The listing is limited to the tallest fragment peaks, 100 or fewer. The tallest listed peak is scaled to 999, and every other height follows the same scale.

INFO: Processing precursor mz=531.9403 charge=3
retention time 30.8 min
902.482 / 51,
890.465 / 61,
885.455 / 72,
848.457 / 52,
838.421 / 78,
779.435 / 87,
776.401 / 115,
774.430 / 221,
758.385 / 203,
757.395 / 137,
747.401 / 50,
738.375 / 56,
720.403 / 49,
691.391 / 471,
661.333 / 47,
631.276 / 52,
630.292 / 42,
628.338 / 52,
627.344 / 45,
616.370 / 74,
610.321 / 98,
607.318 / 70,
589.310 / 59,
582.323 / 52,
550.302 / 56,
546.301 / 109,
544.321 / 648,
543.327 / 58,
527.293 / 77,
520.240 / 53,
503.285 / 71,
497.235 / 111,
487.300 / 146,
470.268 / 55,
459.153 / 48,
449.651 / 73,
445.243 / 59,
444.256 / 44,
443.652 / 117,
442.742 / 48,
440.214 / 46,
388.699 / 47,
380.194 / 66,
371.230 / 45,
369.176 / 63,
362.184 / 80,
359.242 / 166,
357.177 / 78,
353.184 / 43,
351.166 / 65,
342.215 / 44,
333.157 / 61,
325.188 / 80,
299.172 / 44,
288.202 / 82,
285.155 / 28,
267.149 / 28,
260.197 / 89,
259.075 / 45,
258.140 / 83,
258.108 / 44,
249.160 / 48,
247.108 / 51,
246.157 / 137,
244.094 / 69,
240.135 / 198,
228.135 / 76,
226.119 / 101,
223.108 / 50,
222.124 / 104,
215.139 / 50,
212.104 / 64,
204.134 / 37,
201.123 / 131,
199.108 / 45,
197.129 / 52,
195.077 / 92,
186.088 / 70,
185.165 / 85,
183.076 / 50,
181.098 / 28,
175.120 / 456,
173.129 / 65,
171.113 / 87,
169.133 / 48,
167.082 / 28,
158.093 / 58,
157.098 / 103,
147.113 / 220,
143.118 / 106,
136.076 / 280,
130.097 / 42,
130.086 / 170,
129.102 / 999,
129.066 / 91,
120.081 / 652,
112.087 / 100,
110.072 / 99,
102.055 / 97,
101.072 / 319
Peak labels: 175.120 (y1); 246.157 (y2); 359.242 (y3); 487.300 (y4); 544.321 (y5); 691.391 (y6); 838.421 (y7); 628.338 (b6); 158.093 (y1-NH3); 342.215 (y3-NH3); 470.268 (y4-NH3); 527.293 (y5-NH3); 774.430 (y7-CH4SO); 902.482 (y8-CH4SO); 240.135 (b2-H2O); 369.176 (b3-H2O); 440.214 (b4-H2O); 497.235 (b5-H2O); 610.321 (b6-H2O); 738.375 (b7-H2O); 102.055 (a1); 258.108 (internal EAG); 299.172 (internal GLQ); 333.157 (internal FGQ); 101.072 (immonium Q); 112.087 (immonium R-NH3); 120.081 (immonium F)
Assignment: EKEAGLQM[Oxidation]FGQLAR (99%)
Chemical formula: C68H112N20O22S
Theoretical neutral mass: 1592.7981 Da
Mass error: +0.6 ppm
Matched intensity: 42%
Backbone bonds with an ion: 8 of 13
Protein's organism: Homo sapiens
Measured neutral mass: 1592.799 Da
Order not shown by the fragments: E1-L6

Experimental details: The sample comes from Homo sapiens. The protein sample was treated with trypsin for digestion. Ions fragmented via HCD.